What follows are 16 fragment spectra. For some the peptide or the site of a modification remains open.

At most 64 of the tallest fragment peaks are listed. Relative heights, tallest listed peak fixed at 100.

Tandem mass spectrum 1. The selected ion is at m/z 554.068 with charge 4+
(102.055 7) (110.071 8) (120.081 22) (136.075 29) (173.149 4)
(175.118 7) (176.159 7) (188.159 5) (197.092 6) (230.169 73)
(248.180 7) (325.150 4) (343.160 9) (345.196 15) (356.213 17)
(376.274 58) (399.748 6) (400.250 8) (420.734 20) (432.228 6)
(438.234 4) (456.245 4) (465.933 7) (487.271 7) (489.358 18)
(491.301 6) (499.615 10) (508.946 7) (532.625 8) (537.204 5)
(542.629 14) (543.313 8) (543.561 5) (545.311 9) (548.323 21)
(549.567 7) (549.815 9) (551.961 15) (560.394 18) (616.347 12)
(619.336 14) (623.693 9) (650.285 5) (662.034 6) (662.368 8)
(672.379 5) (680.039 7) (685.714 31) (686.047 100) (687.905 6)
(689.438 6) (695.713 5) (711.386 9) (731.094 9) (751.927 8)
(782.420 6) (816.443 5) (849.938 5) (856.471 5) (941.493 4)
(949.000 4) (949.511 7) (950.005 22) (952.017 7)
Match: [TMT6plex]-DSLALGK[TMT6plex]TEEEALK[TMT6plex] plus a sodium ion in place of a proton (+21.982 Da), site not determined [90%]
Measured neutral mass: 2212.243 Da
Identified fragments:
102.055 imm E
230.169 tag ion
345.196 b1
356.213 y4²⁺
376.274 y1
420.734 y5²⁺
432.228 b2
489.358 y2
545.311 b3
549.567 precursor-H2O⁴⁺
549.815 precursor-NH3⁴⁺
560.394 y3
616.347 b4
623.693 y13³⁺
751.927 b10²⁺

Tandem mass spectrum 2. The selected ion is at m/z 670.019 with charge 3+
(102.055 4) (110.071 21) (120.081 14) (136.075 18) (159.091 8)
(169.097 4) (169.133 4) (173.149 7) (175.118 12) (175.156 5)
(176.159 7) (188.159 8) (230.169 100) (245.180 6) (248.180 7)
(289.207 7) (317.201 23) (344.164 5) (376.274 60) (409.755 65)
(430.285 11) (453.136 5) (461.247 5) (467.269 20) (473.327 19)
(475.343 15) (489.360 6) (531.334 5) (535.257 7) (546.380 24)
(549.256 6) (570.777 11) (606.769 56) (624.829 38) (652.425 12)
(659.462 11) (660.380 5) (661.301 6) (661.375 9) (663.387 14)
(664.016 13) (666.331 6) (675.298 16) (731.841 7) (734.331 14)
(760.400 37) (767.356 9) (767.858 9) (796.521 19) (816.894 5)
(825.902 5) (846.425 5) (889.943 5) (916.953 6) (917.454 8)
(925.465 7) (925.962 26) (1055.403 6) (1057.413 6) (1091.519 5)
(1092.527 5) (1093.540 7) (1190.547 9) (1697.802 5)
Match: [TMT6plex]-SLTNDWEDHLAVK[TMT6plex] with a sodium ion in place of a proton (+21.982 Da) (unlocalised) [90%]
Protein: Heat shock protein HSP 90-beta (Hsp90ab1, P11499)
Location: 307-319
Measured neutral mass: 2007.035 Da
Identified fragments:
102.055 imm E
110.071 imm H
159.091 imm W
230.169 tag ion
289.207 a1
317.201 b1
376.274 y1
430.285 b2
453.136 int(WED[Cation:Na])
467.269 y6²⁺
475.343 y2
531.334 b3
546.380 y3
624.829 y8²⁺
659.462 y4
664.016 precursor-H2O³⁺
675.298 b9²⁺
731.841 b10²⁺
760.400 b5
767.356 b11²⁺
767.858 b11²⁺ 13C
796.521 y5
816.894 b12²⁺
846.425 y12²⁺

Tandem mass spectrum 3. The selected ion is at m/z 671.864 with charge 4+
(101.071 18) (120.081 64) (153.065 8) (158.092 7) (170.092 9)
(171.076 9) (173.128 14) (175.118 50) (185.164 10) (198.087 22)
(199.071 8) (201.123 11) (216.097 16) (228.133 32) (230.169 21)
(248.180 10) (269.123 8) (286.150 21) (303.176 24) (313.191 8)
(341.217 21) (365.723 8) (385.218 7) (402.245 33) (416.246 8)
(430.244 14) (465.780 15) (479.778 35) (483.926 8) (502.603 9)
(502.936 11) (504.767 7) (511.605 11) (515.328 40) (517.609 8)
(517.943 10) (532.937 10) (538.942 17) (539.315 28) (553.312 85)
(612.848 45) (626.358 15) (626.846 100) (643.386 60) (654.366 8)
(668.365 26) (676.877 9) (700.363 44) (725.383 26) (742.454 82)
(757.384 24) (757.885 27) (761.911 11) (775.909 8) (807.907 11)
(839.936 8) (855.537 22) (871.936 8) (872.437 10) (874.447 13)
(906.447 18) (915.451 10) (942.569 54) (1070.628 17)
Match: [TMT6plex]-KSEREVFFM[Oxidation]NTQSIVQLVQR [90%] / K[TMT6plex]SEREVFFM[Oxidation]NTQSIVQLVQR [10%]
Monoisotopic mass: 2683.4319 Da
Protein: Acetyl-CoA carboxylase 1 (Acaca, Q5SWU9)
Location: 954-973
Measured neutral mass: 2683.427 Da
Identified fragments (best match):
101.071 imm Q
120.081 imm F
158.092 y1-NH3
173.128 int(SI-CO)
175.118 y1
198.087 int(NT-H2O)
201.123 int(SI)
216.097 int(NT)
228.133 int(VQ)
230.169 tag ion
286.150 y2-NH3
303.176 y2
341.217 int(IVQ)
365.723 b4²⁺
385.218 y3-NH3
402.245 y3
430.244 b5²⁺
479.778 b6²⁺
515.328 y4
538.942 b11³⁺
553.312 b7²⁺
626.358 y5-NH3
626.846 b8²⁺
643.386 y5
700.363 b9²⁺
742.454 y6
757.384 b10²⁺
757.885 b10²⁺ 13C
807.907 b11²⁺
855.537 y7
871.936 b12²⁺
872.437 b12²⁺ 13C
906.447 b13-H2O²⁺
915.451 b13²⁺
942.569 y8
1070.628 y9

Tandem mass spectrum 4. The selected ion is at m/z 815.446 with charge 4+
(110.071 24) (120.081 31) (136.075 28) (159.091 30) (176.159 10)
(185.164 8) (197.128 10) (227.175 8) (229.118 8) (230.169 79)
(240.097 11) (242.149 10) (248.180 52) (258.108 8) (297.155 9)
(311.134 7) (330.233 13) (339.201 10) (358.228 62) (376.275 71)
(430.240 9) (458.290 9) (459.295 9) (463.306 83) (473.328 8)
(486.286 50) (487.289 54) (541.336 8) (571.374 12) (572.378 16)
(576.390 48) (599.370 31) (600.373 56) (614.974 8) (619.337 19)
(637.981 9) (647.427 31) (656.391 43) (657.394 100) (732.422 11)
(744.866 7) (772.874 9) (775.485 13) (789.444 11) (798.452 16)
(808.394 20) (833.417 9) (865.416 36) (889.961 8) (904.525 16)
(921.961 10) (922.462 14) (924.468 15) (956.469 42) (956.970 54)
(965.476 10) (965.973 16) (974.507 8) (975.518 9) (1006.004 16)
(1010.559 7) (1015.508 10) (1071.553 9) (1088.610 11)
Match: [TMT6plex]-AGNFIGWLHM[Oxidation]DGANLSVLLVEQALSK[TMT6plex] via the M+1 peak [95%]
Monoisotopic mass: 3256.7684 Da
Protein: Staphylococcal nuclease domain-containing protein 1 (Snd1, Q78PY7)
Location: 604-629
Measured neutral mass: 3257.755 Da (M+1 peak)
Identified fragments:
110.071 imm H
120.081 imm F
159.091 imm W
227.175 int(LL)
229.118 int(VE)
230.169 tag ion
240.097 int(EQ-H2O)
258.108 int(EQ)
330.233 a2
358.228 b2
376.275 y1
463.306 y2
576.390 y3
619.337 b4
647.427 y4
732.422 b5
772.874 b12²⁺
775.485 y5
789.444 b6
808.394 b13²⁺
865.416 b14²⁺
904.525 y6
921.961 b15²⁺
922.462 b15²⁺ 13C
956.469 b16-H2O²⁺
956.970 b16-NH3²⁺
965.476 b16²⁺
965.973 b16²⁺ 13C
975.518 b7
1006.004 b17-H2O²⁺
1071.553 b18²⁺
1088.610 b8

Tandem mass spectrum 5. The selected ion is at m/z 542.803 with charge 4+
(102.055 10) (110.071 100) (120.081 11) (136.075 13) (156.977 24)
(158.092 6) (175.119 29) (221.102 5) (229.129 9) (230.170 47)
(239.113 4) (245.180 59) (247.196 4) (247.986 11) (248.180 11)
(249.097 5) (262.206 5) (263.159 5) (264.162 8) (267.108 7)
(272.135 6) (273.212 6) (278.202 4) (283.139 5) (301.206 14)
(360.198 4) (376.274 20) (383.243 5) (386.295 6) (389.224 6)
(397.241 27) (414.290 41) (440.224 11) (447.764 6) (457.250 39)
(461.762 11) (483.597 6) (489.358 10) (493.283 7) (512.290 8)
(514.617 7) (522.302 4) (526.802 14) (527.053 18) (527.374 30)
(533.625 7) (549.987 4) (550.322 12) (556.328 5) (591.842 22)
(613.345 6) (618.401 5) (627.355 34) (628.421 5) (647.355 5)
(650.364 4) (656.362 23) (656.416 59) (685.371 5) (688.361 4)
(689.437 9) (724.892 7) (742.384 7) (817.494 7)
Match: [TMT6plex]-ALIEHEM[Oxidation]K[TMT6plex]N[Deamidated]GIPANR [99%]
Monoisotopic mass: 2167.1825 Da
Protein: Acyl-protein thioesterase 2 (Lypla2, Q9WTL7)
Location: 101-115
Measured neutral mass: 2167.183 Da
Identified fragments:
102.055 imm E
110.071 imm H
158.092 y1-NH3
175.119 y1
229.129 y4²⁺
230.170 tag ion
239.113 int(EH-CO)
249.097 int(EH-H2O)
267.108 int(EH)
272.135 y2-NH3
273.212 a1
283.139 int(PAN)
301.206 b1
360.198 y3
386.295 a2
397.241 b5²⁺
414.290 b2
440.224 y4-NH3
457.250 y4
461.762 b6²⁺
514.617 b9³⁺
526.802 precursor-CH4SO⁴⁺
527.053 precursor-CH4SO⁴⁺ 13C
527.374 b3
533.625 b10³⁺
550.322 y8²⁺
627.355 y6
628.421 a4
656.362 y10-CH4SO²⁺
656.416 b4
688.361 y10²⁺
742.384 y7

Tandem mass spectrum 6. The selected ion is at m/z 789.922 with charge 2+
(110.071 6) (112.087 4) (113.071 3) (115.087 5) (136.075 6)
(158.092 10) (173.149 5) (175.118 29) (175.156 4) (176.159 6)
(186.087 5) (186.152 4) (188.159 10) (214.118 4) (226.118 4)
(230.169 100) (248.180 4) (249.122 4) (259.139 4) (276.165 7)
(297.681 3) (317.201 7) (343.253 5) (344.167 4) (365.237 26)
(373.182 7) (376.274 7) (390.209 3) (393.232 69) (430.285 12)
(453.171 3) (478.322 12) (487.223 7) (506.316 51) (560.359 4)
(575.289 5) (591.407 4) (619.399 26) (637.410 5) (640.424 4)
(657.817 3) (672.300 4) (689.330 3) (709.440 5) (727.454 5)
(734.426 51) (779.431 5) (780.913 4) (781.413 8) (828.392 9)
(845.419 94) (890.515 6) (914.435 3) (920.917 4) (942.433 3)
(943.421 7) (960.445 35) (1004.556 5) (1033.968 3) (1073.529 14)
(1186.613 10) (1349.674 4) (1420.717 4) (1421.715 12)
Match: [TMT6plex]-YLIN[Deamidated]GVNANNTR [99%]
Monoisotopic mass: 1577.8365 Da
Protein: Structural maintenance of chromosomes protein 2 (Smc2, Q8CG48)
Location: 115-126
Measured neutral mass: 1577.829 Da
Identified fragments:
112.087 imm R-NH3
136.075 imm Y
158.092 y1-NH3
175.118 y1
186.087 int(NA)
214.118 int(VN)
230.169 tag ion
259.139 y2-NH3
276.165 y2
365.237 a1
373.182 y3-NH3
390.209 y3
393.232 b1
478.322 a2
487.223 y4-NH3
506.316 b2
575.289 y5
591.407 a3
619.399 b3
672.300 y6-NH3
689.330 y6
734.426 b4
780.913 precursor-H2O²⁺
781.413 precursor-NH3²⁺
828.392 y8-NH3
845.419 y8
890.515 b6
942.433 y9-H2O
943.421 y9-NH3
960.445 y9
1004.556 b7
1073.529 y10
1186.613 y11

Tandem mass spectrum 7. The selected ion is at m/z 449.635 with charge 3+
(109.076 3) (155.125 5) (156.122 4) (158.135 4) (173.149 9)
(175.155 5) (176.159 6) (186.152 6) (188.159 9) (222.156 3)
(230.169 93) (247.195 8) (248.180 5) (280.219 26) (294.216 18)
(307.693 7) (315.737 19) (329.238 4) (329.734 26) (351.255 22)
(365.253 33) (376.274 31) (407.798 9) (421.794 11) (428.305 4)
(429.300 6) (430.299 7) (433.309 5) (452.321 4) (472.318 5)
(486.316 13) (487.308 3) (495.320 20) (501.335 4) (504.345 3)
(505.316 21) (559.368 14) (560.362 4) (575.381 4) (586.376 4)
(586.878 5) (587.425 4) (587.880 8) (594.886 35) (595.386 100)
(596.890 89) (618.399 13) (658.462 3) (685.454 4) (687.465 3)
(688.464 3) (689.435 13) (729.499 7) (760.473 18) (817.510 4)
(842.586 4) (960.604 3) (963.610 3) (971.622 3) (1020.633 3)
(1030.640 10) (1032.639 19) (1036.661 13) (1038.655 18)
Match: no reliable match
Measured neutral mass: 1345.883 Da

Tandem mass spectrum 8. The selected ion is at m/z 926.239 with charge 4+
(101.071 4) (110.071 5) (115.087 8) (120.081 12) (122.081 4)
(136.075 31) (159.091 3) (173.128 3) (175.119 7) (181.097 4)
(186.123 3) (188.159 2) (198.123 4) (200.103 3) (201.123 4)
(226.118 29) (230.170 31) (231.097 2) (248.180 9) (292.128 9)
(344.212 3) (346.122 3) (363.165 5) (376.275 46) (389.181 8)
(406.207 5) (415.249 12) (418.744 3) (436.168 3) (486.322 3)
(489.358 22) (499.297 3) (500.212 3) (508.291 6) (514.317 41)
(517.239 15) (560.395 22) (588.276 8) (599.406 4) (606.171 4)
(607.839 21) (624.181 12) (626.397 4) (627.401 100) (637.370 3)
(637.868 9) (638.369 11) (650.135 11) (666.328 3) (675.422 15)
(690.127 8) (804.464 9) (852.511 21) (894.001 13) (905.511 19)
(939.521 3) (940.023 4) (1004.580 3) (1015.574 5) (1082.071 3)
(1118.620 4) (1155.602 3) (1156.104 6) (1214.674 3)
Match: [TMT6plex]-NAVIPQYQALFSM[Oxidation]DK[TMT6plex]C[Carbamidomethyl]ELNVTEDALK[TMT6plex] via the M+1 peak [98%]
Monoisotopic mass: 3699.9461 Da
Protein: ATP-dependent clpX-like chaperone, mitochondrial (Clpx, Q9JHS4)
Location: 524-549
Measured neutral mass: 3700.927 Da (M+1 peak)
Identified fragments:
101.071 imm Q
120.081 imm F
136.075 imm Y
173.128 int(VT-CO)
198.123 int(PQ-CO)
200.103 int(QA)
201.123 int(VT)
226.118 int(PQ)
230.170 tag ion
231.097 int(TE)
292.128 int(QY)
344.212 b1
346.122 int(TED)
363.165 int(YQA)
376.275 y1
389.181 int(PQY)
415.249 b2
486.322 a3
489.358 y2
514.317 b3
517.239 int(PQYQ)
560.395 y3
588.276 int(PQYQA)
599.406 a4
607.839 y9-NH3²⁺
627.401 b4
675.422 y4
804.464 y5
852.511 b6
905.511 y6
939.521 y12²⁺
940.023 y12²⁺ 13C
1004.580 y7
1015.574 b7
1118.620 y8
1214.674 b9

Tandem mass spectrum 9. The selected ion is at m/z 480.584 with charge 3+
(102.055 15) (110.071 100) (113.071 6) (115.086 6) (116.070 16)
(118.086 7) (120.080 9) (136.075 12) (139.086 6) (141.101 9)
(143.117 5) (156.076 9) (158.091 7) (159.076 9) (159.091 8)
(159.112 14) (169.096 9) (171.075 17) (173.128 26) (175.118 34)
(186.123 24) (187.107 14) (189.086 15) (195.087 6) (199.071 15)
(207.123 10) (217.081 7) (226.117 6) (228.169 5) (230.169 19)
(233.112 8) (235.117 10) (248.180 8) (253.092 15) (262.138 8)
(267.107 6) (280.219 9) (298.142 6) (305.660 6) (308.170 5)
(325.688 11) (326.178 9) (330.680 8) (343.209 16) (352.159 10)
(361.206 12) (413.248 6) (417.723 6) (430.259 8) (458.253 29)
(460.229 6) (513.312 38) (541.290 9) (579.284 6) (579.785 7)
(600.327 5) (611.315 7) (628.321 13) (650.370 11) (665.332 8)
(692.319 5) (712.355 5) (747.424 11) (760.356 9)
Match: [TMT6plex]-NNM[Oxidation]SPHGIPAR via the M+1 peak [99%]
Monoisotopic mass: 1437.7350 Da
Protein: Metastasis-associated protein MTA1 (Mta1, Q8K4B0)
Location: 446-456
Measured neutral mass: 1438.730 Da (M+1 peak)
Identified fragments:
110.071 imm H
158.091 y1-NH3
175.118 y1
230.169 tag ion
308.170 int(HGI)
325.688 y6²⁺
326.178 y3-NH3
343.209 y3
430.259 a2
458.253 b2
513.312 y5
541.290 b3-CH4SO
628.321 b4-CH4SO
650.370 y6
692.319 b4
747.424 y7

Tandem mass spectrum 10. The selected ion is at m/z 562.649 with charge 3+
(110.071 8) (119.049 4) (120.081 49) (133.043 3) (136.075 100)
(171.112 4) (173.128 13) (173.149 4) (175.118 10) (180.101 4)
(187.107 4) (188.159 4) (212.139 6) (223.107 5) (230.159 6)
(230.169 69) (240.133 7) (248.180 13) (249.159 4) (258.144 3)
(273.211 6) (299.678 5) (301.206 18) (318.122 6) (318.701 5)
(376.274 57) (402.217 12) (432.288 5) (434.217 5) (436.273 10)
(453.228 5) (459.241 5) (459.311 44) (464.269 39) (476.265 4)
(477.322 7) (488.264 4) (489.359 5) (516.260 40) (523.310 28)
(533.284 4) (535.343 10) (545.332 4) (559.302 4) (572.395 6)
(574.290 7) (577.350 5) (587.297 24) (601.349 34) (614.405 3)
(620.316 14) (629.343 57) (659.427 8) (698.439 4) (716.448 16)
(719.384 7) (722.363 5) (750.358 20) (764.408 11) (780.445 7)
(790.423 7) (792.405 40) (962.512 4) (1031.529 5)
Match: [TMT6plex]-GDGGIYIGSIM[Oxidation]K[TMT6plex] via the M+1 peak [99%]
Monoisotopic mass: 1683.9271 Da
Measured neutral mass: 1684.925 Da (M+1 peak)
Identified fragments:
136.075 imm Y
230.169 tag ion
240.133 int(IGS-H2O)
258.144 int(IGS)
318.701 y3²⁺
376.274 y1
402.217 b2
459.241 b3
459.311 y2-CH4SO
488.264 a4
516.260 b4
523.310 y2
572.395 y3-CH4SO
601.349 a5
629.343 b5
659.427 y4-CH4SO
716.448 y5-CH4SO
764.408 a6
780.445 y5
792.405 b6
962.512 b8
1031.529 b9-H2O

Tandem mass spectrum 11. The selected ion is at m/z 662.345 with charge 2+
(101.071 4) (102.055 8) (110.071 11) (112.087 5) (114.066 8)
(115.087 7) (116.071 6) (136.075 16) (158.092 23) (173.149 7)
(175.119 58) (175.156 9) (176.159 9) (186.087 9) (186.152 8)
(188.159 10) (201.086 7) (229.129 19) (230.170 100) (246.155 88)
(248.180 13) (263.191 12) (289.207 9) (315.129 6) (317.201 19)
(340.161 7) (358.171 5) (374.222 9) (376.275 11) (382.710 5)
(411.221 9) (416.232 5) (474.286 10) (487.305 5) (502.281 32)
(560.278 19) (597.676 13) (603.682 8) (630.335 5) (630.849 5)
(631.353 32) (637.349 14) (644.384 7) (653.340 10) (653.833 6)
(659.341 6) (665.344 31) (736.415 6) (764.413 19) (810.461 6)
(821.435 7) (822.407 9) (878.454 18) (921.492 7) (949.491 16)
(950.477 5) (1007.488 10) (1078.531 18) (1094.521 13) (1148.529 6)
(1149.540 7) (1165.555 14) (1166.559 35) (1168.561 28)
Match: [TMT6plex]-SGQYVGGAEAR [99%]
Monoisotopic mass: 1322.6782 Da
Protein: Streptavidin (P22629)
Location: 117-127
Measured neutral mass: 1322.675 Da
Identified fragments:
101.071 imm Q
102.055 imm E
112.087 imm R-NH3
136.075 imm Y
158.092 y1-NH3
175.119 y1
186.087 int(GQ)
201.086 int(AE)
229.129 y2-NH3
230.170 tag ion
246.155 y2
289.207 a1
315.129 int(GGAE)
317.201 b1
358.171 y3-NH3
374.222 b2
474.286 a3
502.281 b3
560.278 y6
637.349 a4
653.340 precursor-H2O²⁺
653.833 precursor-NH3²⁺
659.341 y7
665.344 b4
736.415 a5
764.413 b5
821.435 b6
822.407 y8
878.454 b7
921.492 a8
949.491 b8
1007.488 y10
1078.531 b9

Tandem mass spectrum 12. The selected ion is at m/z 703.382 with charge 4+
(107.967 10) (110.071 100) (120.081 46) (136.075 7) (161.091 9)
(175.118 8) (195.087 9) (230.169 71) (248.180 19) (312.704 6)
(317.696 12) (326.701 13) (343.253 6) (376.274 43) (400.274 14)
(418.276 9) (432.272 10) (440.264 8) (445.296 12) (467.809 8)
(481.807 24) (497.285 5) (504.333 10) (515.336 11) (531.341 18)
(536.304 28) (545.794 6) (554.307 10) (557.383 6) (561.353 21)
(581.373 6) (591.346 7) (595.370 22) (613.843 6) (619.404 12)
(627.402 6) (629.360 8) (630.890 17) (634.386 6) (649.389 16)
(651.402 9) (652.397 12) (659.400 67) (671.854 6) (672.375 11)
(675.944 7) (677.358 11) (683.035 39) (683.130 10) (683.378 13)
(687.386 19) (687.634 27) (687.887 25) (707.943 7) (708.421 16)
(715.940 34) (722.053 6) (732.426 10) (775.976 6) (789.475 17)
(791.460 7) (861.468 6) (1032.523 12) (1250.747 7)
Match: [TMT6plex]-M[Dioxidation]K[TMT6plex]LVVQAGLFHGNEM[Oxidation]LC[Carbamidomethyl]K[TMT6plex] [85%]
Monoisotopic mass: 2809.5261 Da
Measured neutral mass: 2809.499 Da
Identified fragments:
110.071 imm H
120.081 imm F
195.087 int(HG)
230.169 tag ion
376.274 y1
432.272 b3²⁺
481.807 b4²⁺
531.341 b5²⁺
536.304 y2
591.346 b12³⁺
595.370 b6²⁺
629.360 b13³⁺
630.890 b7²⁺
649.389 y3
659.400 b8²⁺
672.375 b14³⁺
687.386 precursor-CH4SO⁴⁺
687.634 precursor-CH4SO⁴⁺ 13C
687.887 precursor-CH4SO⁴⁺ 13C2
715.940 b9²⁺
732.426 y4-CH4SO
789.475 b10²⁺
861.468 y5-CH4SO

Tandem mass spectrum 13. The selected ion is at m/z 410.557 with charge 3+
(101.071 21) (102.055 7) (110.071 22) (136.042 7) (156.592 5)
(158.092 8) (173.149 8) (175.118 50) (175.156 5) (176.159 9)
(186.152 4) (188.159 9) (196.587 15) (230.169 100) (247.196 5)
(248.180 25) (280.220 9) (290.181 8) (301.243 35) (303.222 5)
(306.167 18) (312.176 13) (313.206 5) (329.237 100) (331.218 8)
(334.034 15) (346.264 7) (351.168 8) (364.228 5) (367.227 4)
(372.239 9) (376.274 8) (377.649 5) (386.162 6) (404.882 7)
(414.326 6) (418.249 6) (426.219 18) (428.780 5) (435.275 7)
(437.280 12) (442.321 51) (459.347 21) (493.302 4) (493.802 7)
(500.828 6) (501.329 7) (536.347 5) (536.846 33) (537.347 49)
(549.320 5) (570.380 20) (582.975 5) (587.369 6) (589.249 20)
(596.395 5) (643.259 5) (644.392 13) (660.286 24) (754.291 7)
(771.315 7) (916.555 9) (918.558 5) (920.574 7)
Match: [TMT6plex]-VIQAM[Dioxidation]NHR [90%]
Monoisotopic mass: 1228.6549 Da
Protein: DnaJ heat shock protein family (Hsp40) member C13 (Dnajc13, D4AFX7)
Location: 2059-2066
Measured neutral mass: 1228.649 Da
Identified fragments:
101.071 imm Q
110.071 imm H
156.592 y2²⁺
158.092 y1-NH3
175.118 y1
230.169 tag ion
301.243 a1
312.176 y2
329.237 b1
386.162 y6-NH3²⁺
404.882 precursor-NH3³⁺
414.326 a2
426.219 y3
442.321 b2
570.380 b3
589.249 y4
643.259 y5-NH3
660.286 y5
771.315 y6-NH3

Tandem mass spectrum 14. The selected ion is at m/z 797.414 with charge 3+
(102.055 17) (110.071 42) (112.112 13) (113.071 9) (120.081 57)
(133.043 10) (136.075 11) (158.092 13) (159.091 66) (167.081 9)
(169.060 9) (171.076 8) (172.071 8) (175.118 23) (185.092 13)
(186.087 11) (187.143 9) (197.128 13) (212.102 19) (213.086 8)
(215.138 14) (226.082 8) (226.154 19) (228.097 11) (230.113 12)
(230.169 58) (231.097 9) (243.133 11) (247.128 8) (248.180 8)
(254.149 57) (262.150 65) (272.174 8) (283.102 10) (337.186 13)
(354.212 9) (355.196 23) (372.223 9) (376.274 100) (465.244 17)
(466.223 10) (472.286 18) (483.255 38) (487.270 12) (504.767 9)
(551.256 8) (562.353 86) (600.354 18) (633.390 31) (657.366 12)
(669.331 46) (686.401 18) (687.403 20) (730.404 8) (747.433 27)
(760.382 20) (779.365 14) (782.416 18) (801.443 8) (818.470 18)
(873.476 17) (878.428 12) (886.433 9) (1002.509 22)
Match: [TMT6plex]-DAALC[Carbamidomethyl]LEFLLQNDANPSIR via the M+1 peak [90%]
Monoisotopic mass: 2388.2310 Da
Protein: Serine/threonine-protein phosphatase 6 regulatory ankyrin repeat subunit B (Ankrd44, B2RXR6)
Location: 510-528
Measured neutral mass: 2389.220 Da (M+1 peak)
Identified fragments:
102.055 imm E
120.081 imm F
133.043 imm C(cam)
158.092 y1-NH3
175.118 y1
230.169 tag ion
472.286 y4
487.270 b3
600.354 b4
657.366 y6
760.382 b5
886.433 y8
1002.509 b7

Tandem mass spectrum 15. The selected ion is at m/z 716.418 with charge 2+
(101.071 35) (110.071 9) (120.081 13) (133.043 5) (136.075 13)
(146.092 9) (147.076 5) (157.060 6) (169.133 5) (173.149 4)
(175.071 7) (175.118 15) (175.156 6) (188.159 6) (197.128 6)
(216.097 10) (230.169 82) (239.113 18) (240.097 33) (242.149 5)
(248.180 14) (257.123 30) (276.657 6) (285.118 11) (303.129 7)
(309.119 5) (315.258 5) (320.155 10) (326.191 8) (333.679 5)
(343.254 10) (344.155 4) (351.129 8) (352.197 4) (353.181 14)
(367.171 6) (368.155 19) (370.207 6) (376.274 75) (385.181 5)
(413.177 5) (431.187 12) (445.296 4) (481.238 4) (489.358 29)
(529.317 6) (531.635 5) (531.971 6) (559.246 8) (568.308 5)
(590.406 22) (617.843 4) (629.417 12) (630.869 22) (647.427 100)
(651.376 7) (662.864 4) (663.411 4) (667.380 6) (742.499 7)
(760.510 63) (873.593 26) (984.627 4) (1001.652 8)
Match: SSQQQLLGTLK[TMT6plex] [99%]
Monoisotopic mass: 1430.8296 Da
Protein: Propionyl-CoA carboxylase alpha chain, mitochondrial (Pcca, Q91ZA3)
Location: 21-31
Measured neutral mass: 1430.821 Da
Identified fragments:
101.071 imm Q
147.076 a2
157.060 b2-H2O
175.071 b2
216.097 int(SQ)
230.169 tag ion
242.149 int(QL)
257.123 int(QQ)
285.118 b3-H2O
303.129 b3
344.155 int(SQQ)
370.207 int(QQL)
376.274 y1
385.181 int(QQQ)
413.177 b4-H2O
431.187 b4
489.358 y2
559.246 b5
590.406 y3
629.417 y4-H2O
647.427 y4
742.499 y5-H2O
760.510 y5
873.593 y6
984.627 y7-NH3
1001.652 y7

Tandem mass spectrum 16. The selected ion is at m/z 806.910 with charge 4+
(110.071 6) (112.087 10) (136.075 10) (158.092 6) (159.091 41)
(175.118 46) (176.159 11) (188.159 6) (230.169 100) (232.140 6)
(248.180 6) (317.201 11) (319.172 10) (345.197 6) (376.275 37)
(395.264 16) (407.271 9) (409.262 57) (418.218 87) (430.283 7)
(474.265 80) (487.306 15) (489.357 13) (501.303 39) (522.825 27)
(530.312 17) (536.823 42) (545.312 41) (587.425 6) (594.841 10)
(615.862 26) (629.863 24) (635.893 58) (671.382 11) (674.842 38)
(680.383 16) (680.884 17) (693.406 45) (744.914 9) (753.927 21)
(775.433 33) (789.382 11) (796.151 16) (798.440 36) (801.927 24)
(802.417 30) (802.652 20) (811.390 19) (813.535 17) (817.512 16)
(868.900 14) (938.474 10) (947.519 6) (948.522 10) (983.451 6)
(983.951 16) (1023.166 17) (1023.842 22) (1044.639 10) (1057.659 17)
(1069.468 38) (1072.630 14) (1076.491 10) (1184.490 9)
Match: [TMT6plex]-K[TMT6plex]TEPSAWTQDTGDTNAN[Deamidated]GK[TMT6plex]DWGR via the M+1 peak [85%]
Monoisotopic mass: 3222.6150 Da
Protein: Protein LYRIC (Mtdh, Q80WJ7)
Location: 313-335
Measured neutral mass: 3223.611 Da (M+1 peak)
Identified fragments:
112.087 imm R-NH3
158.092 y1-NH3
159.091 imm W
175.118 y1
230.169 tag ion
232.140 y2
409.262 b3²⁺
418.218 y3
474.265 y6²⁺
501.303 b5²⁺
530.312 int(N[Deamidated]GK[TMT6plex])
536.823 b6²⁺
587.425 b1
629.863 b7²⁺
671.382 b8-H2O²⁺
674.842 y10²⁺
680.383 b8²⁺
680.884 b8²⁺ 13C
801.927 b10²⁺
811.390 y13²⁺
817.512 b3
868.900 y14²⁺
938.474 b13²⁺
947.519 y6
948.522 y6 13C
983.451 y16²⁺
983.951 y16²⁺ 13C
1044.639 a6
1072.630 b6
1076.491 y17²⁺

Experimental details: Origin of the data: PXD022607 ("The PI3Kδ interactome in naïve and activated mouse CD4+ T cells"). The sample originates from Mus musculus. Sample conditions: material: CD4+ T cell blasts; extract: streptavidin affinity purification; mixed: p110δ-AviTag vs control pull-down, unstimulated vs TCR-stimulated. The digestion used trypsin. Measured on Q Exactive Plus (HCD).